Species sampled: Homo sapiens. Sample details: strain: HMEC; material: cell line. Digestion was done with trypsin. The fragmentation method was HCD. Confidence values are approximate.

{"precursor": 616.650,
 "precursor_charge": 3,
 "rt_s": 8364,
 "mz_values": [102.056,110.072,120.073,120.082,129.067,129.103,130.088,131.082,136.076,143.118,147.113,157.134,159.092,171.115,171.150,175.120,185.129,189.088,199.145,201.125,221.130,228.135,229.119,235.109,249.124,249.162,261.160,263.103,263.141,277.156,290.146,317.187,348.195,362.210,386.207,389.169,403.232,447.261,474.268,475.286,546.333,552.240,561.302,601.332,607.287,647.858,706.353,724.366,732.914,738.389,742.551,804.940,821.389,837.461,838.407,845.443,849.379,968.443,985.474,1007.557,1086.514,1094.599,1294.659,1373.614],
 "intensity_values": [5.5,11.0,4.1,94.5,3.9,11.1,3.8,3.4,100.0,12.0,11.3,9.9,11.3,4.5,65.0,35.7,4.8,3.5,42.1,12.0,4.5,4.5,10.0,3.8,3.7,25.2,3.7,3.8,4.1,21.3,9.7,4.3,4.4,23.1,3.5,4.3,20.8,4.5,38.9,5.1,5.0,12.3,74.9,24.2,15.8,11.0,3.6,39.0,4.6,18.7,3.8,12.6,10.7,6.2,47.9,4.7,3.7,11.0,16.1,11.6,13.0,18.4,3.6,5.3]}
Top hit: VVYLASETFNYSAIDR, 90%
Formula: C84H126N20O27; Monoisotopic mass: 1846.9101 Da; Matched intensity: 76%; Source protein: Phosphatidylinositol 4-kinase type 2-alpha (PI4K2A, Q9BTU6); Neutral mass: 1846.928 Da; Stretches of unproven order: S6-E7
Peaks accounted for: 102.056 E immonium | 120.082 F immonium | 136.076 Y immonium | 157.134 internal-LA-28 | 171.150 a(2) | 175.120 y(1) | 185.129 internal-LA | 199.145 b(2) | 201.125 internal-ID-28 | 221.130 internal-TF-28 | 229.119 internal-ID | 249.124 internal-TF | 249.162 internal-YL-28 | 263.141 internal-VY | 277.156 internal-YL | 290.146 y(2) | 348.195 internal-YLA | 362.210 b(3) | 386.207 y(3)-17 | 389.169 internal-ASET | 403.232 y(3) | 447.261 internal-VYLA | 474.268 y(4) | 475.286 b(4) | 546.333 b(5) | 561.302 y(5) | 706.353 y(6)-18 | 724.366 y(6) | 821.389 y(7)-17 | 838.407 y(7) | 845.443 b(8)-18 | 968.443 y(8)-17 | 985.474 y(8) | 1086.514 y(9)